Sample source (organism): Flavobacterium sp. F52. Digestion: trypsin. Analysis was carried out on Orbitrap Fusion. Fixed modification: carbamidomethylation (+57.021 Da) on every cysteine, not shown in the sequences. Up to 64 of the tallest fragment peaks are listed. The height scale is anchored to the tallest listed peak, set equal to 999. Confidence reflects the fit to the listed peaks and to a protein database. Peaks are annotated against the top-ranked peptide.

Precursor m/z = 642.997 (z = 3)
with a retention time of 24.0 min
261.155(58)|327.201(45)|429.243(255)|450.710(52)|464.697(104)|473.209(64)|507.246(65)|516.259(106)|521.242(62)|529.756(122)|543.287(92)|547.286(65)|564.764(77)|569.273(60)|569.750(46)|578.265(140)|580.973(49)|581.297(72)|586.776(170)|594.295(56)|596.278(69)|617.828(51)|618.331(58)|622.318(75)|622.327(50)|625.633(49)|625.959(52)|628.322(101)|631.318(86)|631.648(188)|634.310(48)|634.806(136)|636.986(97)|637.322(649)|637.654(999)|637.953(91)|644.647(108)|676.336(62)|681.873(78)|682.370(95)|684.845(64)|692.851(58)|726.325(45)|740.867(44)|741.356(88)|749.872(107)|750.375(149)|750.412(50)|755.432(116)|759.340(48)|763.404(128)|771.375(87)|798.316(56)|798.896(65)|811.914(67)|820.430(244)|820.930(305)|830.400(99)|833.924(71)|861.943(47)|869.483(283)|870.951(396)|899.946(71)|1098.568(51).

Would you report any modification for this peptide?
Nope.

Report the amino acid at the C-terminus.
Lysine, i.e. K.

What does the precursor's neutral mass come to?
Multiplying (m/z − 1.00728) by 3 gives a neutral mass of 1925.969 Da.

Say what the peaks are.
| m/z | ion |
|---|---|
| 261.155 | y2 |
| 327.201 | int. NLV |
| 429.243 | y4 |
| 464.697 | b7-NH3 2+ |
| 473.209 | b7 2+ |
| 521.242 | b8-NH3 2+ |
| 529.756 | b8 2+ |
| 543.287 | y5 |
| 547.286 | y14 3+ |
| 578.265 | b9-NH3 2+ |
| 580.973 | y15 3+ |
| 586.776 | b9 2+ |
| 617.828 | y11 2+ |
| 618.331 | y11 2+ isotope |
| 634.310 | b10-H2O 2+ |
| 634.806 | b10-NH3 2+ |
| 636.986 | p-H2O 3+ |
| 637.322 | p-NH3 3+ |
| 637.654 | p-NH3 3+ isotope |
| 681.873 | y12 2+ |
| 682.370 | y12 2+ isotope |
| 692.851 | b11 2+ |
| 740.867 | b12-H2O 2+ |
| 741.356 | b12-NH3 2+ |
| 749.872 | b12 2+ |
| 750.375 | b12 2+ isotope |
| 755.432 | y7 |
| 763.404 | y13 2+ |
| 811.914 | y14-NH3 2+ |
| 820.430 | y14 2+ |
| 820.930 | y14 2+ isotope |
| 833.924 | b14 2+ |
| 861.943 | y15-H2O 2+ |
| 869.483 | y8 |
| 870.951 | y15 2+ |

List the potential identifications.
WTNYKDHINLVNPANK
Estimated confidence: 99%